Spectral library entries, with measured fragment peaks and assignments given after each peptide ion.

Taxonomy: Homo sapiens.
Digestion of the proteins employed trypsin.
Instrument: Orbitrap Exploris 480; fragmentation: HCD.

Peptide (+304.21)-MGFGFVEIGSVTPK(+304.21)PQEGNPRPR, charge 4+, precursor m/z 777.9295
110.0714 25
112.0871 7 Imm-R-NH3
120.0810 100 Imm-F
136.0759 26
168.0769 15
173.1497 5
175.1193 20 y_1
179.1700 5
183.1496 6
196.0721 8
229.1186 6 VE internal
230.1704 32
232.1773 9
233.1804 14
248.1941 5
272.1721 10 y_2
300.6933 8
305.2147 35 tag ion
314.6904 14
323.2254 12
325.1875 6
348.6991 6 y_6(2+)
365.2148 5
379.2122 22
388.2882 30
404.2834 9
418.2986 10
434.2568 6
436.2552 9 b_1
451.3203 37
461.3047 6
493.2766 12 b_2
552.3674 19
590.3821 6
604.3802 19
625.9026 10
631.4106 6 TPK(+304.21) internal
640.3430 10 b_3
665.4504 10
671.8817 14
680.0577 5
696.3899 5 y_6
697.3657 49 b_4
757.4163 5
782.4421 5
790.4541 9 y_11(2+)
790.9557 12 y_11(2+) M+1
816.4388 11 a_5
818.9630 7
832.4674 7 y_12-NH3(2+)
840.9786 7 y_12(2+)
844.4342 49 b_5
943.5024 10 b_6
962.5385 18 y_15(2+)
963.0385 23 y_15(2+) M+1
989.6318 16
1019.0825 9 y_16(2+)
1033.5140 11 y_9-NH3
1050.5471 10 y_9
1053.6278 6
1072.5475 16 b_7
1083.6028 6 y_17(2+)
1390.6093 7
1400.7518 5
P(correct): 0.99

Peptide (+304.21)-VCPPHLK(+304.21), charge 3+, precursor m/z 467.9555
110.0714 68 Imm-H
112.0870 4
115.0522 2
115.0866 5
116.0705 2
120.0690 2
120.0809 14
136.0713 2
136.0759 6
144.0787 2
152.0569 3
156.0479 6
158.0926 4
159.0918 2
166.0614 3
173.0745 13
173.1498 3
175.1191 15
206.0636 2
207.1239 5 PH-CO internal
207.6431 2
223.1557 3 HL-CO internal
226.6698 2
230.1704 11
232.1773 2
233.1803 4
235.1191 9 PH internal
248.1940 2
251.1506 4 HL internal
254.1496 3
288.6788 41
302.6761 16
304.1775 3
304.2306 2
305.2147 38 tag ion
323.2253 10
329.1935 3
348.2573 2
351.2353 5 y_3(2+)
362.2366 2
376.2518 3
376.2877 5 a_1
388.2881 10
399.7621 2 y_4(2+)
404.2832 34 b_1
405.7344 3
419.7322 3 b_5(2+)
433.2734 4
436.2548 3
440.2828 12
448.2880 3 y_5(2+)
451.3200 41 y_1
461.3044 3
463.3005 4
473.3043 5
479.2966 5 a_2
506.2891 5
507.2921 100 b_2
509.2905 2
564.4039 26 y_2
604.3408 6 b_3
608.3028 2
701.4639 14 y_3
798.5162 8 y_4
P(correct): 0.99

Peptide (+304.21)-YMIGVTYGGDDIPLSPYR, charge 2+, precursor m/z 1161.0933
110.0715 16
112.0872 9 Imm-R-NH3
136.0620 6
136.0759 17 Imm-Y
138.0552 6
158.0929 8 y_1-NH3
173.1495 7
175.1191 36 y_1
183.1492 5 IP-CO internal
193.0979 5
211.1446 7 IP internal
213.0870 6
226.6687 8
230.1703 17
232.1777 5
233.1288 9 PY-CO internal
261.1241 5 PY internal
298.1770 5 PLS internal
305.2146 34 tag ion
321.1556 5 y_2-NH3
323.2259 5
375.2032 7
418.2086 26 y_3-NH3
418.2987 13
435.2358 13 y_3
440.2831 24 a_1
451.3203 11
468.2776 69 b_1
505.2407 18 y_4-NH3
520.3058 7
522.2668 11 y_4
591.2045 6
599.3181 55 b_2
617.2603 5
653.9345 5
684.4077 6 a_3
709.4360 7
712.4036 20 b_3
715.3780 8 y_6-NH3
732.4042 41 y_6
769.4252 18 b_4
815.4764 5
829.4670 5
845.4880 100 y_7
868.4918 14 b_5
960.5157 31 y_8
1190.5857 6
1352.6523 7 y_12
1411.6530 5
1453.7003 11 y_13
1462.6722 5
1477.7104 7
1609.7925 13 y_15
1722.8771 6 y_16
1723.8813 8 y_16 M+1
1854.9204 13
1984.4766 5
2096.4409 5
2161.0437 8
2166.0632 5
2167.0649 8
2385.1299 5
2385.4619 5
2387.4502 6
P(correct): 0.99

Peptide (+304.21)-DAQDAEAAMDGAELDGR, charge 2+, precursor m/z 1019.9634
110.0714 10
112.0505 4
112.0556 3
112.0871 7 Imm-R-NH3
136.0619 4
136.0758 7
143.6136 3
152.0568 8
155.0817 4
157.1089 3 y_1-H2O
158.0927 11 y_1-NH3
172.1087 4
173.1497 3
175.1190 22 y_1
211.0426 4
215.1137 8 y_2-NH3
226.6624 7
226.6721 5
230.1701 19
232.1404 99 y_2
233.1806 9
244.0936 4 QD internal
258.1089 5 GAE internal
266.9595 3
278.1147 3
305.2150 10 tag ion
312.1300 4
330.1411 4 y_3-NH3
347.1684 6 y_3
403.2035 4
420.2420 36 b_1
445.0125 3
451.3189 4
460.2511 11 y_4
467.7262 5
491.2792 5 b_2
577.3282 4
581.5563 3
589.2926 3 y_5
591.3432 5 a_3
617.2785 3
619.3383 5 b_3
672.2570 3
717.3524 100 y_7
734.3639 27 b_4
805.4006 6 b_5
832.3804 7 y_8
906.4513 4 a_6
934.4431 13 b_6
1005.4822 6 b_7
1034.4554 8 y_10
1076.5175 7 b_8
1105.4954 16 y_11
1305.5699 29 y_13
1322.5852 4 b_10
1483.0646 4
1619.7006 21 y_16
1650.7091 4
1860.7826 4
1877.7959 4
1878.7942 11
1882.8246 5
1884.8158 11
2053.8818 4
P(correct): 0.99

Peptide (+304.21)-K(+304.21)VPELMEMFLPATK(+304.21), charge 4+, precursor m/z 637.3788
110.8735 12
113.6689 12
114.1567 10
117.0762 11
120.0809 100 Imm-F
136.0760 17
141.1025 21
175.1192 16
177.2309 11
226.6692 23
230.1702 17
261.0908 20 ME internal
262.4331 11
276.5529 12
287.4184 12
305.2139 21 tag ion
311.9174 12
314.6712 12
343.3827 11
389.6802 14
418.7963 19 b_2(2+)
428.4225 14
451.3203 45 y_1
488.2485 13
490.3378 14
531.3842 13
531.8437 31 b_4(2+)
552.3673 31 y_2
588.3853 26 b_5(2+)
588.8867 28 b_5(2+) M+1
623.4050 21 y_3
653.9043 23 b_6(2+)
677.4969 13
718.4264 65 b_7(2+)
720.4591 41 y_4
783.9459 21 b_8(2+)
1174.2648 13
1213.2888 13
1228.0006 13
1308.6815 14
1729.0867 13
2381.0979 16
2469.0537 35
2590.6855 16
P(correct): 0.99